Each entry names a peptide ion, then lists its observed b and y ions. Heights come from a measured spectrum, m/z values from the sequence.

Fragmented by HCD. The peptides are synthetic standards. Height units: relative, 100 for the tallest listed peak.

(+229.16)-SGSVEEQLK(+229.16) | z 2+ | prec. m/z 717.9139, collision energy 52
(317.202,40) "b1"
(374.224,33) "b2"
(376.276,32) "y1"
(461.256,100) "b3"
(489.360,10) "y2"
(560.324,27) "b4"
(617.418,4) "y3"
(689.367,39) "b5"
(818.409,16) "b6"

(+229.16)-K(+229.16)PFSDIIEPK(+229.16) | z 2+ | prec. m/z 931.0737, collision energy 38
(376.276,18) "y1"
(473.328,100) "y2"
(517.308,12) "b5²⁺"
(573.850,8) "b6²⁺"
(587.428,67) "b1"
(602.371,15) "y3"
(630.392,4) "b7²⁺"
(694.913,4) "b8²⁺"
(715.455,7) "y4"
(828.539,7) "y5"
(831.549,3) "b3"
(918.581,3) "b4"
(1033.608,29) "b5"
(1146.692,10) "b6"
(1259.776,8) "b7"
(1274.719,18) "y9"
(1388.819,17) "b8"

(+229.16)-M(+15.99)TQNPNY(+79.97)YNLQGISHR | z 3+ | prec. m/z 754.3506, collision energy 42
(175.119,75) "y1"
(312.178,13) "y2"
(377.206,28) "b1"
(399.210,42) "y3"
(478.253,22) "b2"
(512.294,12) "y4"
(569.315,72) "y5"
(606.312,28) "b3"
(697.374,54) "y6"
(720.355,100) "b4"
(810.458,34) "y7"
(924.501,37) "y8"
(931.451,12) "b6"
(1087.564,26) "y9"

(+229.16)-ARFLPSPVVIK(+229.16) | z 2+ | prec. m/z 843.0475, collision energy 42
(301.207,24) "b1"
(376.276,100) "y1"
(407.760,3) "b5²⁺"
(451.276,8) "b6²⁺"
(457.308,40) "b2"
(489.360,48) "y2"
(499.803,12) "b7²⁺"
(549.337,20) "b8²⁺"
(588.428,26) "y3"
(598.871,8) "b9²⁺"
(604.377,17) "b3"
(655.413,2) "b10²⁺"
(687.497,3) "y4"
(717.461,13) "b4"
(784.549,21) "y5"
(814.514,3) "b5"
(871.581,7) "y6"
(901.546,7) "b6"
(968.634,19) "y7"
(1097.667,8) "b8"
(1196.735,5) "b9"
(1228.787,2) "y9"
(1309.819,5) "b10"

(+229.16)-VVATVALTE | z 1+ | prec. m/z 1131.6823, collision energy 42
(249.108,3) "y2"
(329.239,100) "b1"
(428.307,75) "b2"
(499.344,78) "b3"
(600.392,67) "b4"
(699.460,18) "b5"
(770.497,13) "b6"

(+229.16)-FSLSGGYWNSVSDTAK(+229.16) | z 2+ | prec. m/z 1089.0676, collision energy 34
(376.276,100) "y1"
(377.239,22) "b1"
(447.313,43) "y2"
(464.271,52) "b2"
(548.361,87) "y3"
(577.355,44) "b3"
(663.387,21) "y4"
(664.387,52) "b4"
(750.419,85) "y5"
(778.430,41) "b6"
(936.520,24) "y7"
(941.493,52) "b7"
(1050.563,37) "y8"
(1236.642,28) "y9"
(1241.615,21) "b9"
(1427.716,22) "b11"
(1513.748,15) "y12"

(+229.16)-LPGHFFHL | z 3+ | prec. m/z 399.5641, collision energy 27
(132.102,20) "y1"
(269.161,36) "y2"
(317.697,69) "b4²⁺"
(343.254,43) "b1"
(350.682,27) "y5²⁺"
(391.232,63) "b5²⁺"
(416.229,14) "y3"
(427.719,9) "y7²⁺"
(440.307,4) "b2"
(464.766,30) "b6²⁺"
(497.328,100) "b3"
(533.295,18) "b7²⁺"
(563.298,26) "y4"
(634.387,14) "b4"
(700.357,2) "y5"
(757.378,3) "y6"
(781.456,8) "b5"
(854.431,1) "y7"
(928.524,13) "b6"

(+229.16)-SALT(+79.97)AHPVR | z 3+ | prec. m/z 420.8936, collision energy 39
(175.119,52) "y1"
(186.124,4) "y3²⁺"
(254.653,6) "y4²⁺"
(274.187,7) "y2"
(317.202,13) "b1"
(371.240,100) "y3"
(388.239,49) "b2"
(501.323,18) "b3"
(508.299,14) "y4"
(579.336,4) "y5"

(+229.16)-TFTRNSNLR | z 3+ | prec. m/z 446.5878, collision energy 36
(175.119,100) "y1"
(288.203,19) "y2"
(331.218,43) "b1"
(368.221,18) "b4²⁺"
(402.246,9) "y3"
(468.759,19) "b6²⁺"
(478.286,50) "b2"
(489.278,44) "y4"
(504.273,18) "y8²⁺"
(525.780,89) "b7²⁺"
(579.334,20) "b3"
(582.322,27) "b8²⁺"
(603.321,54) "y5"

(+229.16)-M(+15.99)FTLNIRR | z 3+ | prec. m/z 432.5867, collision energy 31
(166.114,2) "y2²⁺"
(175.119,100) "y1"
(222.656,13) "y3²⁺"
(279.677,12) "y4²⁺"
(331.220,9) "y2"
(336.219,47) "y5²⁺"
(377.206,17) "b1"
(386.743,8) "y6²⁺"
(444.304,8) "y3"
(460.277,70) "y7²⁺"
(558.347,17) "y4"
(561.321,87) "b7²⁺"
(625.322,20) "b3"
(671.431,5) "y5"
(738.406,5) "b4"
(772.479,2) "y6"
(852.449,4) "b5"
(919.547,5) "y7"

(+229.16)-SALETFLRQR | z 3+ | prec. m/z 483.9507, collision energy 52
(175.119,40) "y1"
(230.143,1) "y3²⁺"
(286.685,1) "y4²⁺"
(303.178,17) "y2"
(317.202,59) "b1"
(388.239,100) "b2"
(410.743,2) "y6²⁺"
(501.323,33) "b3"
(630.366,17) "b4"
(731.414,3) "b5"

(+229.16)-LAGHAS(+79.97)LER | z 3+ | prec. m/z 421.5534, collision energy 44
(175.119,48) "y1"
(304.162,5) "y2"
(304.690,11) "b4²⁺"
(340.208,1) "b5²⁺"
(343.254,41) "b1"
(414.291,56) "b2"
(417.246,9) "y3"
(471.313,100) "b3"
(608.372,2) "b4"